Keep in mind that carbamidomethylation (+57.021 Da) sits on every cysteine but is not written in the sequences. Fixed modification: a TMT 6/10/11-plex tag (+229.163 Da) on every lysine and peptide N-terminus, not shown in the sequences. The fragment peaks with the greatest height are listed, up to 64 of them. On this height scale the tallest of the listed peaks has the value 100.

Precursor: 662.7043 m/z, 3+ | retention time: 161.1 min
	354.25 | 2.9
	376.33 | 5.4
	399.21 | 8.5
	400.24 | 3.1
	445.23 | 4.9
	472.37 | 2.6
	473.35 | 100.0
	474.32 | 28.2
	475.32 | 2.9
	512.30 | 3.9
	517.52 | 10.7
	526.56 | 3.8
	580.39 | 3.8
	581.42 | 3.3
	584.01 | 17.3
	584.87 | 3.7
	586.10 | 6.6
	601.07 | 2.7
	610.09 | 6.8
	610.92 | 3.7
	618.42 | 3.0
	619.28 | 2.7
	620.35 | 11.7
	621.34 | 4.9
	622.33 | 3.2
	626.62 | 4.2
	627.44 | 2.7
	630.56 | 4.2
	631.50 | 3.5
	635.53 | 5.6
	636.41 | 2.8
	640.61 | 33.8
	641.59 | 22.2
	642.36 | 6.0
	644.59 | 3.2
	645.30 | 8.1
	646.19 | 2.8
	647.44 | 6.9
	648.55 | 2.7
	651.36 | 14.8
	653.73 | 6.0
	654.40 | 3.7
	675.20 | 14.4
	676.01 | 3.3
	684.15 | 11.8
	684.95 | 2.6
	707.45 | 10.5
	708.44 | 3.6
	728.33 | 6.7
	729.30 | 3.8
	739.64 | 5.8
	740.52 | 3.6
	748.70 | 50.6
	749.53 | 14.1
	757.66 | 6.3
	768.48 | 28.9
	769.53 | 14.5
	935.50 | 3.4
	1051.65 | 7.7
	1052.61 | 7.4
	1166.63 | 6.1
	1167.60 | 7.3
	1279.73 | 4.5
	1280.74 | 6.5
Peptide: GPGVDLPSVDLSM(+15.99)PK
Conf.: very strong
Molecular formula: C82[13C]8H150N18[15N]2O27S
Error: +0.1 ppm
Share of listed intensity explained: 62%
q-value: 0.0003
Protein: AHNAK nucleoprotein (Ahnak, E9Q616)
Residues: 5062-5076
Species: Mus musculus
Neutral mass: 1985.091 Da
Interpreted peaks:
473.35	y2
748.70	b13-H2O^2
640.61	b11^2
768.48	b6
474.32	y2+i
584.01	b10^2
769.53	b6+i
675.20	b12-H2O^2
684.15	b12^2
620.35	y3
517.52	b9-H2O^2 or y7^2
707.45	y4
1051.65	b9
610.09	y9^2
1166.63	b10
376.33	y1
621.34	y3+i
1279.73	b11
708.44	y4+i
935.50	y6
354.25	y4^2

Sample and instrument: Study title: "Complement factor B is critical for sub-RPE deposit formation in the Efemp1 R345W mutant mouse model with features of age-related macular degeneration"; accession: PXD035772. The biological material was derived from Mus musculus. Proteins were subjected to digestion with trypsin. Acquisition details: instrument Orbitrap Fusion Lumos, fragmentation CID. Low-resolution MS/MS; allow 0.5 m/z on fragment masses.